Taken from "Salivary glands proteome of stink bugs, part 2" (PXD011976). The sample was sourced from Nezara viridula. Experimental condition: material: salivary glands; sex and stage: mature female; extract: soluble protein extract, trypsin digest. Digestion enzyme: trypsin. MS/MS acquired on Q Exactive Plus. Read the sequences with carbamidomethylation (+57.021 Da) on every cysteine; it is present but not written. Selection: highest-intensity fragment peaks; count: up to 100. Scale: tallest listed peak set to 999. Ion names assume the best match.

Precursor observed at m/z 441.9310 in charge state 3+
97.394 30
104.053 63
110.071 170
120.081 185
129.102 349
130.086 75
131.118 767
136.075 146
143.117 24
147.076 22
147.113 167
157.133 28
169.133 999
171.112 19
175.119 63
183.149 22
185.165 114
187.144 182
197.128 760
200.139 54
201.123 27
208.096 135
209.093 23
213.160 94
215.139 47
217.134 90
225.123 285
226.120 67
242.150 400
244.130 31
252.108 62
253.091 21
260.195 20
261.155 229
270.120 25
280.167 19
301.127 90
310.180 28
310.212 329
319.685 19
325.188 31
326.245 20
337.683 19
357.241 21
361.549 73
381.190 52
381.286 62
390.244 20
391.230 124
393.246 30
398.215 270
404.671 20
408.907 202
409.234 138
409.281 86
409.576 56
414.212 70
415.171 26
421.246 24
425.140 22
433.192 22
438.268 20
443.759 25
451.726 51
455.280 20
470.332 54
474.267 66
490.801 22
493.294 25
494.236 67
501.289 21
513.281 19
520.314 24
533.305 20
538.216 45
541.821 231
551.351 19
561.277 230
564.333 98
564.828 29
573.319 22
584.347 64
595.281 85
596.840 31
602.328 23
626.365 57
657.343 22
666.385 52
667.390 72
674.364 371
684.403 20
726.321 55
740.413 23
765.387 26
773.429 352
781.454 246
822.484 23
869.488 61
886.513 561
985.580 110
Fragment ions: y1 (147.11), y2 (261.16), y3 (398.22), y4 (561.28), y5 (674.36), y5++ (337.68), y6 (773.43), y7 (886.51), y7++ (443.76), y8 (985.58), y8++ (493.29), y9++ (541.82), y9+++ (361.55), b2 (242.15), b4 (438.27), b5 (551.35), y1-H2O (129.10), y1-NH3 (130.09), y2-NH3 (244.13), y3-NH3 (381.19), y7-NH3 (869.49), y9-NH3++ (533.31), b2-NH3 (225.12), b4-NH3 (421.25), internal PVL (310.21), internal QPV (325.19), internal LVL (326.25), internal PVLV (409.28), internal LYH (414.21), internal YHN (415.17), internal VLYH (513.28), imm. H (110.07), imm. Y (136.08)
First choice: LQPVLVLYHNK
Conf.: secure
Lower-ranked matches: none
Mods: none; Formula: C63H102N16O15; Bond coverage: 9 of 10; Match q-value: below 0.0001; Source protein: Methionine--tRNA ligase, cytoplasmic (NEZAVI_LOCUS15674, A0A9P0HTU9); Organism: Nezara viridula; Neutral mass: 1322.771 Da; Residues whose order the peaks leave open: L1-Q2